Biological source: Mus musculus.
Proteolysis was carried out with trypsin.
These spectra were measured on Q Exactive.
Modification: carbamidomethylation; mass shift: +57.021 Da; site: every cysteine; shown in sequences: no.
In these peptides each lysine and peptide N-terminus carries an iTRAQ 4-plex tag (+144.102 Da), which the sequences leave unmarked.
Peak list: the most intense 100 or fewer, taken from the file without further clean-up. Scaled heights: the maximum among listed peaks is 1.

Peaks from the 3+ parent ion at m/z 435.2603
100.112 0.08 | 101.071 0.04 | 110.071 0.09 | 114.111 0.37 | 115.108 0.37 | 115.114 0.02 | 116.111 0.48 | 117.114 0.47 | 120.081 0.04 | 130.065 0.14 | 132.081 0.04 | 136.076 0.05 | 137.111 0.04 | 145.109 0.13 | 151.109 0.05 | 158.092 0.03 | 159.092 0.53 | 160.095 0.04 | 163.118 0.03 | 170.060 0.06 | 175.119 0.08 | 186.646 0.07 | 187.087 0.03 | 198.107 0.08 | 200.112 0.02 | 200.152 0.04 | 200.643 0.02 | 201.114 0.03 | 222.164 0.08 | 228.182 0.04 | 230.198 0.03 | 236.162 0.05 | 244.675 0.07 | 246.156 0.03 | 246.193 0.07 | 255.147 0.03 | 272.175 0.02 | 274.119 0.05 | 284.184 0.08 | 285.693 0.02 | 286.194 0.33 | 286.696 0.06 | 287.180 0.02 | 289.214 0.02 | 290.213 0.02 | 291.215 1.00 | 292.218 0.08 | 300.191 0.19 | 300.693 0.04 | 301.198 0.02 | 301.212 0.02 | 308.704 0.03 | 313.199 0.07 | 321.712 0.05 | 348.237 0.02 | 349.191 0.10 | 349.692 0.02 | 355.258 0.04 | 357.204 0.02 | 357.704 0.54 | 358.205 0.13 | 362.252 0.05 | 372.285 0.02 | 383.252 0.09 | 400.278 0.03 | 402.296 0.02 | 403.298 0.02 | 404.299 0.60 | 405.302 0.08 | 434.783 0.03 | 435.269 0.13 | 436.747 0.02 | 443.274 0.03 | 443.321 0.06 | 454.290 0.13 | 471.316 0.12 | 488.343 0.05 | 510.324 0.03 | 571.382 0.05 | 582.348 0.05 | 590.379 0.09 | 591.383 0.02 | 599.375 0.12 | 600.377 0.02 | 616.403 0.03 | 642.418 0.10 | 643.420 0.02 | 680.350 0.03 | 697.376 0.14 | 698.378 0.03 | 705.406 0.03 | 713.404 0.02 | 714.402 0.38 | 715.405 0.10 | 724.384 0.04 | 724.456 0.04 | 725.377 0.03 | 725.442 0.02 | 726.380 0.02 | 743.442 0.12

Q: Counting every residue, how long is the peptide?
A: The peptide has 8 residues.

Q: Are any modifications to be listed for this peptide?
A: No.

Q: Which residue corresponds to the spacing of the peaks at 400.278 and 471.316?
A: Observed difference: 71.038. Matching residue: alanine (A). Residue mass: 71.037.

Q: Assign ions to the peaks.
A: 101.07: Imm-Q; 114.11: tag reporter; 115.11: tag reporter; 115.11: tag reporter; 116.11: tag reporter; 117.11: tag reporter; 145.11: whole tag; 151.11: b1++; 159.09: Imm-W; 160.10: Imm-W isotope; 200.64: b2++; 236.16: b3++; 287.18: y3-NH3++; 291.22: y1; 292.22: y1 isotope; 300.19: b4++; 300.69: b4++ isotope; 301.20: b4++ 2nd isotope; 301.21: b1; 349.19: b5-NH3++; 349.69: b5-NH3++ isotope; 357.70: b5++; 358.21: b5++ isotope; 372.29: a2; 383.25: b2-NH3; 400.28: b2; 404.30: y2; 405.30: y2 isotope; 443.32: a3; 454.29: b3-NH3; 471.32: b3; 571.38: a4; 582.35: b4-NH3; 590.38: y3; 591.38: y3 isotope; 599.38: b4; 600.38: b4 isotope; 697.38: b5-NH3; 698.38: b5-NH3 isotope; 705.41: y4; 714.40: b5; 715.41: b5 isotope

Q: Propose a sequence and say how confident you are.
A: RVAQDWLK
Confidence in the match: 0.99
Next best: none in contention